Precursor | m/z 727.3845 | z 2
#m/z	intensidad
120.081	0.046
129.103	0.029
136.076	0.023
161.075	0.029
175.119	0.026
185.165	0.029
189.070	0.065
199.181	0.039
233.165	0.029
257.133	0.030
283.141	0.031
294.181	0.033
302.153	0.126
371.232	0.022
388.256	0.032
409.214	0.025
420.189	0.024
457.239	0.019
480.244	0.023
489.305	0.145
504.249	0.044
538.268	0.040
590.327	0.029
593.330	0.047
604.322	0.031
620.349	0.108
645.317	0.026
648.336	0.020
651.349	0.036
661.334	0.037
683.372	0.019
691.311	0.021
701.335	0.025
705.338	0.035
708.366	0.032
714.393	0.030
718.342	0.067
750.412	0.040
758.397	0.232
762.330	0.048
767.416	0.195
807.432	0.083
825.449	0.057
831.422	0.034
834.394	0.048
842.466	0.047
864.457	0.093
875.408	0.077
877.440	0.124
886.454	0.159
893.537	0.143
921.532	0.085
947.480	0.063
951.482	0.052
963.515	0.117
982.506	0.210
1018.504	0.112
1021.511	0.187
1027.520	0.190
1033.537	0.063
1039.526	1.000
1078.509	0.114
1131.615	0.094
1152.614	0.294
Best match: GMLIGSQFMTQLK
Match probability: 0.99
Modified residues: none; Precursor error: +5.2 ppm; Matched intensity: 46%; Protein match: Myosin-D (Q9XYF6); Location: 637-649; Protein's organism: Toxoplasma gondii; Measured neutral mass: 1452.754 Da; Residues the ladder does not order: G1-M2, S6-Q7, Q11-K13
Labelled peaks: 120.08 -> immonium F, 129.10 -> y1-18, 161.08 -> a2, 189.07 -> b2, 302.15 -> b3, 371.23 -> y3-17, 388.26 -> y3, 420.19 -> internal GSQF, 489.31 -> y4, 620.35 -> y5, 767.42 -> y6, 982.51 -> y8, 1021.51 -> y9-18, 1039.53 -> y9, 1152.61 -> y10
Further peaks fit a co-eluting peptide: LFQEMDVNKDGVVDLADFK (3+, m/z 728.36): 294.18 -> y2, 480.24 -> y4, 593.33 -> y5, 807.43 -> y7, 963.52 -> y9

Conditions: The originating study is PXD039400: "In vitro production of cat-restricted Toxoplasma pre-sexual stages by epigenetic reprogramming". Organisms in this study: Homo sapiens and Toxoplasma gondii RH. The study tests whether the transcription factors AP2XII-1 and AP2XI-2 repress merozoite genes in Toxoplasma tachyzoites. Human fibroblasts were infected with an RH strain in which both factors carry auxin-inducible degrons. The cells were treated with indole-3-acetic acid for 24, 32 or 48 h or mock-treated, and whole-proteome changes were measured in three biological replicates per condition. The sample: strain: RH AP2XII-1 mAID / AP2XI-2 mAID; material: infected human foreskin fibroblast cells; genotype: AP2XII-1 and AP2XI-2 conditional double knockdown (auxin-inducible degron); treatment: indole-3-acetic acid (AP2 depletion); time: 48 h; medium: DMEM with 10% fetal bovine serum. Protein digestion was performed with trypsin. The mass spectrometer used for acquisition was Q Exactive HF.